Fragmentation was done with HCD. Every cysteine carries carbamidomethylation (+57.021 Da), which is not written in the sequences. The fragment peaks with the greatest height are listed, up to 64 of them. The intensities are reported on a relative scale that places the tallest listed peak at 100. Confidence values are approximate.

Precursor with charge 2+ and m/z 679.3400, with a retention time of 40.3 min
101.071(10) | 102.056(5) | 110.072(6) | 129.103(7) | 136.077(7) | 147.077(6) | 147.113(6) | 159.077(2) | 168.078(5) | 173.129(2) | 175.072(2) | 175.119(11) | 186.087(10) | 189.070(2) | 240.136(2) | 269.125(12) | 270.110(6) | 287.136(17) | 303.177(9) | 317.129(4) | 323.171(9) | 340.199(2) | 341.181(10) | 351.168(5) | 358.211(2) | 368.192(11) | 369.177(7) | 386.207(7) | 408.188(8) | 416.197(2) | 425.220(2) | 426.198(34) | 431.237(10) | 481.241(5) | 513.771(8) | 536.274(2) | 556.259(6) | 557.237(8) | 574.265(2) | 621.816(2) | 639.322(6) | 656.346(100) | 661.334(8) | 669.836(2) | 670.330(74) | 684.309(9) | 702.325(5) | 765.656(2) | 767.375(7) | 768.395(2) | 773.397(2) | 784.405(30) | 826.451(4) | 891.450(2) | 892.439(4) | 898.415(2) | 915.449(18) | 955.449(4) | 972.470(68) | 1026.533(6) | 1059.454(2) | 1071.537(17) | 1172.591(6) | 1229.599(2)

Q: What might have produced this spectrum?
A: QGTVGMQPQQQR
How sure: almost certain
Close rivals: none found

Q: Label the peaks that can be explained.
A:
ion	m/z
a1	101.071
internal-GT	159.077
b2-H2O	168.078
y1	175.119
b2	186.087
internal-GM	189.070
b3-H2O	269.125
b3-NH3	270.110
b3	287.136
y2	303.177
internal-GMQ	317.129
a4	358.211
b4-H2O	368.192
b4-NH3	369.177
b4	386.207
internal-VGMQ	416.197
b5-H2O	425.220
b5-NH3	426.198
y3	431.237
y9++	536.274
b6-H2O	556.259
b6-NH3	557.237
b6	574.265
y5-NH3	639.322
y5	656.346
parent-H2O++	670.330
b7-H2O	684.309
b7	702.325
y6-NH3	767.375
y6	784.405
y7-NH3	898.415
y7	915.449
y8-NH3	955.449
y8	972.470
y9	1071.537
y10	1172.591
y11	1229.599

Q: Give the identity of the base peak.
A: Ion y5 is the peak at m/z 656.346: the last 5 residues (PQQQR), charge 1+.

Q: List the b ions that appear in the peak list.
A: b2, b3, b4, b6 and b7.

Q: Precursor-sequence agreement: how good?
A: +6.3 ppm, based on a calculated m/z of 679.3357.

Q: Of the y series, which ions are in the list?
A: y1, y2, y3, y5, y6, y7, y8, y9, y10 and y11.